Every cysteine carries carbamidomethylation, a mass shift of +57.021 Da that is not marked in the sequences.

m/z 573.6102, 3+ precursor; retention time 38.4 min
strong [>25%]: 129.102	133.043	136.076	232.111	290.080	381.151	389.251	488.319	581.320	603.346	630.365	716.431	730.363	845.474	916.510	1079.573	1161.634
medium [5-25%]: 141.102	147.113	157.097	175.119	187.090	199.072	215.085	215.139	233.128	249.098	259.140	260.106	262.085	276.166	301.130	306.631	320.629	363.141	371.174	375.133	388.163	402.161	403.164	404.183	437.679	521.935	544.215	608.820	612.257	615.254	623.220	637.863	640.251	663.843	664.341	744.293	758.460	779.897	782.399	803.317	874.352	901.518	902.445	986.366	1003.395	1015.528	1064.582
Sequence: CVDQHYAELDVLTR
Assignment confidence: 99%
Elemental formula: C73H115N21O25S | Theoretical neutral mass: 1717.8094 Da | Mass error: -0.3 ppm | Explained intensity: 59% | Bond coverage: 13 of 13 | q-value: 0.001 | Observed mass: 1717.809 Da | Residues the ladder does not order: none
What each peak is: 133.043 = a1; 136.076 = immonium Y; 175.119 = y1; 215.139 = int LT; 232.111 = a2; 259.140 = y2-NH3; 260.106 = b2; 276.166 = y2; 301.130 = int HY; 320.629 = b5++; 375.133 = b3; 381.151 = int DQH; 389.251 = y3; 402.161 = b6++; 437.679 = b7++; 488.319 = y4; 544.215 = int DQHY; 603.346 = y5; 608.820 = y10++; 612.257 = a5; 623.220 = b5-NH3; 640.251 = b5; 663.843 = y11-H2O++; 664.341 = y11-NH3++; 716.431 = y6; 730.363 = y12++; 779.897 = y13++; 803.317 = b6; 845.474 = y7; 874.352 = b7; 916.510 = y8; 986.366 = b8-NH3; 1003.395 = b8; 1079.573 = y9

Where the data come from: The protein sample was treated with trypsin for digestion. Run on Q Exactive.